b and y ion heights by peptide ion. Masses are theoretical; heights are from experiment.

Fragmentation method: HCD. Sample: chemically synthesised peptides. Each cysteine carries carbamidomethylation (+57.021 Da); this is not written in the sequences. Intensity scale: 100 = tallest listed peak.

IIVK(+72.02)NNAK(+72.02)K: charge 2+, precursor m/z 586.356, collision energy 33
147.113: 18 = y1
227.175: 48 = b2
347.229: 13 = y2
418.266: 7 = y3
423.738: 7 = y6²⁺
473.272: 15 = y7²⁺
529.814: 3 = y8²⁺
532.309: 9 = y4
646.352: 41 = y5
846.468: 52 = y6
945.536: 100 = y7
1058.620: 12 = y8

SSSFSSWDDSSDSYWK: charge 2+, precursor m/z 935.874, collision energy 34
147.113: 42 = y1
175.071: 45 = b2
262.103: 31 = b3
333.192: 100 = y2
409.172: 12 = b4
496.204: 5 = b5
496.255: 33 = y3
583.287: 90 = y4
698.314: 21 = y5
785.346: 26 = y6
872.378: 55 = y7
987.405: 48 = y8
1102.432: 97 = y9
1288.512: 55 = y10
1375.544: 51 = y11
1462.576: 63 = y12

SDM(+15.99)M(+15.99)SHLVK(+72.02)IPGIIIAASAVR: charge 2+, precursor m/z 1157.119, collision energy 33
175.119: 12 = y1
350.102: 4 = b3
687.415: 3 = y7
721.228: 8 = b6
834.312: 5 = b7
933.380: 5 = b8
1067.657: 100 = y11
1133.497: 5 = b9
1180.741: 19 = y12
1380.857: 34 = y13
1479.926: 19 = y14
1593.010: 13 = y15

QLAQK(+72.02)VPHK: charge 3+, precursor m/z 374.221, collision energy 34
147.113: 14 = y1
191.116: 5 = y3²⁺
242.150: 4 = b2
284.172: 49 = y2
313.187: 9 = b3
340.708: 3 = y5²⁺
381.224: 100 = y3
404.737: 1 = y6²⁺
440.256: 42 = y7²⁺
441.246: 2 = b4
480.293: 13 = y4
641.362: 1 = b5
680.409: 17 = y5
808.468: 1 = y6
879.505: 1 = y7

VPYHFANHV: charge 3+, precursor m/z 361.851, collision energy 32
118.086: 18 = y1
197.128: 9 = b2
255.145: 36 = y2
294.150: 6 = y5²⁺
322.663: 2 = b5²⁺
360.192: 1 = b3
362.680: 100 = y6²⁺
369.188: 16 = y3
440.225: 40 = y4
444.212: 59 = y7²⁺
483.733: 21 = b8²⁺
492.738: 100 = y8²⁺
497.251: 4 = b4
587.294: 64 = y5
715.356: 1 = b6
724.353: 54 = y6
829.399: 1 = b7
887.416: 13 = y7

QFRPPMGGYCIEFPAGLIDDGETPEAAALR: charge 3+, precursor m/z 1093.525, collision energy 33
175.119: 31 = y1
276.134: 6 = b2
288.203: 10 = y2
359.240: 9 = y3
430.277: 9 = y4
432.235: 18 = b3
501.314: 22 = y5
517.747: 5 = b9²⁺
597.763: 15 = b10²⁺
654.305: 13 = b11²⁺
718.826: 22 = b12²⁺
727.410: 46 = y7
757.381: 7 = b6
792.360: 16 = b13²⁺
814.403: 5 = b7
828.457: 35 = y8
848.431: 19 = y17²⁺
871.424: 7 = b8
904.916: 7 = b16²⁺
921.965: 6 = y18²⁺
957.500: 15 = y9
961.458: 8 = b17²⁺
1014.521: 71 = y10
1034.488: 22 = b9
1129.548: 38 = y11
1194.518: 16 = b10
1244.575: 100 = y12
1307.602: 11 = b11
1357.659: 54 = y13
1436.645: 61 = b12
1470.743: 11 = y14
1527.765: 23 = y15
1583.713: 39 = b13
1598.802: 14 = y16
1695.855: 55 = y17
1842.923: 5 = y18

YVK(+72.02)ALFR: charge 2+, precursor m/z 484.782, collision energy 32
175.119: 19 = y1
263.139: 10 = b2
322.187: 9 = y2
324.192: 1 = b5²⁺
353.716: 12 = y5²⁺
397.726: 1 = b6²⁺
403.250: 10 = y6²⁺
435.271: 15 = y3
463.255: 7 = b3
506.309: 43 = y4
534.292: 1 = b4
706.425: 100 = y5
794.445: 2 = b6
805.493: 14 = y6